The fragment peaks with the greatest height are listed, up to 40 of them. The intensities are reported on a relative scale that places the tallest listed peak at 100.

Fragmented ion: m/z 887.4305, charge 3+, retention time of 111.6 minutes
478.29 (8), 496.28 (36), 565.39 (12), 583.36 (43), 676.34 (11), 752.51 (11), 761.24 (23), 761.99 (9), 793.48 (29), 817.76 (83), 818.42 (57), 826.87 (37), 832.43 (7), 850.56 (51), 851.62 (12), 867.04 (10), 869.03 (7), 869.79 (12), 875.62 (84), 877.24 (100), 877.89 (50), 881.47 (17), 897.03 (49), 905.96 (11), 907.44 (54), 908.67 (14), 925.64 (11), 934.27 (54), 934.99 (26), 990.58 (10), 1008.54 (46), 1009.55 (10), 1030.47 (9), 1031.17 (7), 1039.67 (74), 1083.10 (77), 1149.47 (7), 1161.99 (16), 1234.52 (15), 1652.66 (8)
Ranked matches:
1) (+229.16)-QVDFVDDTDSSTLTGGPISGTYR, probability 90%
Modified residues: a TMT 6/10/11-plex tag on the N-terminus
Cleavages seen: 10 of 22
Protein's organism: Sparus aurata
Observed mass: 2659.270 Da
Order taken from the database: Q1-V5, D6-T8, D9-S10, S11-L13, P17-I18, G20-T21, Y22-R23
Ions assigned:
478.29,y4-H2O
496.28,y4
565.39,y5-H2O
583.36,y5
676.34,b10^2+
793.48,y7
818.42,b5
826.87,b13^2+
832.43,y8-H2O
850.56,y8
851.62,y8 isotope
877.24,b14^2+
881.47,prec-H2O^3+
897.03,b15-H2O^2+
905.96,b15^2+
907.44,y9
925.64,b16-H2O^2+
934.27,b16^2+
990.58,y10-H2O
1008.54,y10
1009.55,y10 isotope
1030.47,b7-H2O or b18-H2O^2+
1039.67,b18^2+
1083.10,b19^2+
1149.47,b8
1161.99,b21^2+
1234.52,b22-H2O^2+

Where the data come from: Biological source: Sparus aurata. Cleavage enzyme: trypsin. Fragment ions were generated by CID. Fragment m/z values are accurate only to about 0.5.